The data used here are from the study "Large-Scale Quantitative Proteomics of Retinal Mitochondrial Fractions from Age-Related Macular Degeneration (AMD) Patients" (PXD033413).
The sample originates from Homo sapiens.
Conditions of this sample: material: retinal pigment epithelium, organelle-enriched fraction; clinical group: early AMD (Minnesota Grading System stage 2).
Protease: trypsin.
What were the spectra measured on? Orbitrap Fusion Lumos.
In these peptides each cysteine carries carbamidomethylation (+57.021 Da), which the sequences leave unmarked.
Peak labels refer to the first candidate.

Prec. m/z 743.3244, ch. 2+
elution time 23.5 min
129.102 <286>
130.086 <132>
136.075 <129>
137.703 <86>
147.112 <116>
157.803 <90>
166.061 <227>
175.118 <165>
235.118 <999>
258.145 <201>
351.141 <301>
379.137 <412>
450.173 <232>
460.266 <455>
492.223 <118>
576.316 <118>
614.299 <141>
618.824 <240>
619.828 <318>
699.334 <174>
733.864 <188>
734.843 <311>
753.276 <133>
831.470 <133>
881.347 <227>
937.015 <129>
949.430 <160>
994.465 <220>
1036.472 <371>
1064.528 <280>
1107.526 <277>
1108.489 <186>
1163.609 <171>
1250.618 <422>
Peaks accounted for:
147.112 → y1+ +K
492.223 → y4+ +SEE
949.430 → y8+
1036.472 → y9+ +S
1107.526 → y10+ +A
379.137 → b4+
450.173 → b5+ +A
753.276 → b8+ +STD
881.347 → b9+ +Q
129.102 → y1-H2O+
130.086 → y1-NH3+
258.145 → y2-H2O+
351.141 → a4+
Matches:
1. SN(-nh3)GHASTDQLSEEK	70%